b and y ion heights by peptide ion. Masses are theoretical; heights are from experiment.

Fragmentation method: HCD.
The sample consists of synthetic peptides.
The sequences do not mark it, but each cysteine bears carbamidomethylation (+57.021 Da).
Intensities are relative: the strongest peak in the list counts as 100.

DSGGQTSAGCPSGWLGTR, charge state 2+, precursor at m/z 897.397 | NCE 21
<peaks>
	873.4577 (100) "y8"
	1090.5099 (58) "y10"
	921.3367 (36) "b10"
	333.1881 (36) "y3"
	1248.5790 (34) "y12"
	1161.5470 (29) "y11"
	1349.6267 (26) "y13"
	446.2722 (24) "y4"
	704.2845 (21) "b8"
	546.2155 (19) "b6"
	1033.4884 (18) "y9"
	796.3677 (17) "y16++"
	445.1678 (17) "b5"
	1461.6063 (12) "b15"
	689.3729 (11) "y6"
	633.2474 (10) "b7"
	1348.5222 (8) "b14"
	767.8570 (8) "y15++"
	739.3463 (7) "y14++"
	761.3060 (7) "b9"
	175.1190 (7) "y1"
	1105.4215 (5) "b12"
	276.1666 (5) "y2"
	632.3515 (4) "y5"
	776.4050 (4) "y7"
	839.8837 (4) "y17++"
	317.1092 (3) "b4"
	675.3170 (3) "y13++"
	1619.6754 (3) "b17"
</peaks>

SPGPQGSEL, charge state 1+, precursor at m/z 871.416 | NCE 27
<peaks>
	687.3308 (100) "y7"
	630.3093 (64) "y6"
	784.3835 (50) "y8"
	740.3210 (37) "b8"
	467.2249 (27) "b5"
	524.2463 (19) "b6"
	611.2784 (18) "b7"
	185.0921 (5) "b2"
	533.2566 (4) "y5"
	339.1663 (3) "b4"
	242.1135 (2) "b3"
	348.1765 (1) "y3"
</peaks>

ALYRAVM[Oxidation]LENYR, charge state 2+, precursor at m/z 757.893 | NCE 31
<peaks>
	452.2252 (100) "y3"
	175.1190 (85) "y1"
	504.2929 (43) "b4"
	1063.5604 (38) "b9"
	674.3984 (37) "b6"
	694.3519 (32) "y5"
	1011.4928 (31) "y8"
	185.1284 (23) "b2"
	940.4557 (22) "y7"
	841.3873 (19) "y6"
	338.1823 (18) "y2"
	1177.6034 (18) "b10"
	821.4338 (17) "b7"
	1340.6667 (14) "b11"
	581.2678 (13) "y4"
	348.1918 (10) "b3"
	934.5179 (9) "b8"
	575.3300 (6) "b5"
	411.2206 (6) "b7++"
	670.8370 (5) "b11++"
</peaks>

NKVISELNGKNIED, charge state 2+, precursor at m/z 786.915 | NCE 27
<peaks>
	342.2136 (100) "b3"
	243.1452 (75) "b2"
	455.2976 (63) "b4"
	720.3963 (59) "b13++"
	1118.5323 (39) "y10"
	1231.6165 (38) "y11"
	655.8750 (34) "b12++"
	675.3308 (29) "y6"
	671.3723 (28) "b6"
	263.0874 (23) "y2"
	1330.6849 (21) "y12"
	1031.5004 (18) "y9"
	789.3737 (18) "y7"
	902.4578 (18) "y8"
	542.3297 (17) "b5"
	599.3329 (17) "b11++"
	729.8936 (15) "y13++"
	134.0448 (10) "y1"
</peaks>

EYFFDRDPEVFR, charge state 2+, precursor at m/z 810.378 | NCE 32
<peaks>
	647.3511 (100) "y5"
	973.4050 (64) "b7"
	459.7432 (38) "y7++"
	175.1190 (29) "y1"
	745.8568 (19) "y11++"
	293.1132 (14) "b2"
	1199.5004 (13) "b9"
	421.2558 (12) "y3"
	1298.5688 (6) "b10"
	322.1874 (5) "y2"
	440.1816 (4) "b3"
	762.3781 (4) "y6"
	858.3781 (4) "b6"
	1445.6372 (4) "b11"
	517.2567 (3) "y8++"
</peaks>

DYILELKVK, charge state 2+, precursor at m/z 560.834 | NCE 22
<peaks>
	729.4869 (100) "y6"
	279.0975 (66) "b2"
	842.5710 (62) "y7"
	616.4028 (47) "y5"
	421.7891 (40) "y7++"
	392.1816 (39) "b3"
	503.3208 (35) "y8++"
	487.3603 (19) "y4"
	974.5557 (17) "b8"
	505.2657 (15) "b4"
	147.1128 (14) "y1"
	875.4873 (11) "b7"
	634.3083 (9) "b5"
	246.1812 (8) "y2"
	374.2762 (8) "y3"
	747.3923 (7) "b6"
</peaks>

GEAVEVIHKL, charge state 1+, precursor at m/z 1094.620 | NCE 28
<peaks>
	963.5258 (100) "b9"
	835.4308 (73) "b8"
	397.2558 (71) "y3"
	510.3398 (23) "y4"
	585.2878 (22) "b6"
	698.3719 (20) "b7"
	609.4083 (13) "y5"
	260.1969 (10) "y2"
	486.2195 (8) "b5"
	908.5564 (7) "y8"
	738.4509 (5) "y6"
	357.1768 (5) "b4"
	258.1085 (5) "b3"
</peaks>

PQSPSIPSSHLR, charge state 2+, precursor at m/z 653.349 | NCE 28
<peaks>
	1080.5796 (100) "y10"
	993.5476 (92) "y9"
	696.3787 (91) "y6"
	226.1186 (80) "b2"
	313.1506 (63) "b3"
	610.3195 (13) "b6"
	540.7935 (12) "y10++"
	497.2774 (9) "y9++"
	896.4948 (6) "y8"
	809.4628 (6) "y7"
	604.8228 (5) "y11++"
	175.1190 (5) "y1"
	1208.6382 (4) "y11"
	348.6930 (2) "y6++"
	599.3260 (1) "y5"
	512.2939 (1) "y4"
	1131.5793 (1) "b11"
</peaks>

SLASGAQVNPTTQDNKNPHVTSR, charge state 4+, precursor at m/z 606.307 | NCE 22
<peaks>
	741.3685 (100) "y21+++"
	717.6895 (62) "y20+++"
	201.1234 (50) "b2"
	688.6788 (41) "y19+++"
	272.1605 (20) "b3"
	645.9926 (15) "y17+++"
	669.6716 (13) "y18+++"
	603.3064 (12) "y16+++"
	797.9003 (9) "y14++"
	570.2836 (8) "y15+++"
	854.9217 (7) "y15++"
	359.1925 (7) "b4"
	532.2692 (5) "y14+++"
	904.4559 (4) "y16++"
	487.2511 (2) "b6"
	615.3097 (2) "b7"
	416.2140 (2) "b5"
	698.8500 (2) "y12++"
	348.6930 (1) "y6++"
	968.4852 (1) "y17++"
	696.3787 (1) "y6"
	714.3781 (1) "b8"
	648.3262 (1) "y11++"
	526.7834 (1) "y9++"
	584.2969 (1) "y10++"
	1032.5145 (1) "y19++"
	462.2671 (1) "y4"
	749.3738 (1) "y13++"
	363.1987 (1) "y3"
	405.7145 (1) "y7++"
	779.0632 (1) "y22+++"
	466.2358 (1) "y12+++"
	721.0259 (1) "b21+++"
	1004.0038 (1) "y18++"
	175.1190 (1) "y1"
	469.7620 (1) "y8++"
</peaks>

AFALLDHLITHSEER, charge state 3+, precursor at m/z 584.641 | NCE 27
<peaks>
	767.4046 (100) "y13++"
	731.8860 (39) "y12++"
	675.3441 (38) "y11++"
	618.8020 (22) "y10++"
	219.1128 (20) "b2"
	561.2885 (18) "y9++"
	290.1499 (17) "b3"
	758.3428 (10) "y6"
	840.9388 (9) "y14++"
	871.4268 (8) "y7"
	768.4039 (7) "b7"
	520.2361 (7) "y4"
	657.2951 (4) "y5"
	403.2340 (4) "b4"
	984.5109 (4) "y8"
	304.1616 (3) "y2"
	329.1512 (2) "y5++"
	175.1190 (1) "y1"
	724.8802 (1) "b13++"
</peaks>

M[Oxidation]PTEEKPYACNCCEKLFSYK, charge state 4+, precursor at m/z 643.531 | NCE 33
<peaks>
	920.3968 (100) "y14++"
	790.3387 (62) "y12++"
	613.9336 (54) "y14+++"
	147.1128 (52) "y1"
	754.8202 (51) "y11++"
	808.6938 (44) "y19+++"
	776.3429 (42) "y18+++"
	871.8704 (41) "y13++"
	544.2766 (39) "y4"
	245.0954 (32) "b2"
	397.2082 (28) "y3"
	674.8049 (27) "y10++"
	310.1761 (25) "y2"
	657.3607 (23) "y5"
	656.6320 (18) "y15+++"
	785.4556 (16) "y6"
	612.2572 (13) "b10++"
	1113.4868 (13) "y17++"
	914.4982 (11) "y7"
	984.4443 (10) "y15++"
	617.7834 (10) "y9++"
	199.1077 (10) "y3++"
	699.6461 (10) "y16+++"
	1074.5288 (9) "y8"
	604.2283 (8) "b5"
	1234.5594 (8) "y9"
	742.6603 (8) "y17+++"
	537.7681 (6) "y8++"
	1348.6024 (6) "y10"
	1048.9656 (5) "y16++"
	393.2314 (5) "y6++"
	496.7233 (4) "b8++"
	346.1431 (4) "b3"
</peaks>

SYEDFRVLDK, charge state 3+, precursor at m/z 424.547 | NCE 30
<peaks>
	511.2693 (100) "y8++"
	389.2345 (88) "y6++"
	147.1128 (56) "y1"
	262.1397 (35) "y2"
	446.7480 (31) "y7++"
	592.8010 (25) "y9++"
	251.1026 (18) "b2"
	892.4887 (17) "y7"
	777.4617 (14) "y6"
	375.2238 (14) "y3"
	474.2922 (7) "y4"
	1021.5313 (5) "y8"
	315.7003 (1) "y5++"
</peaks>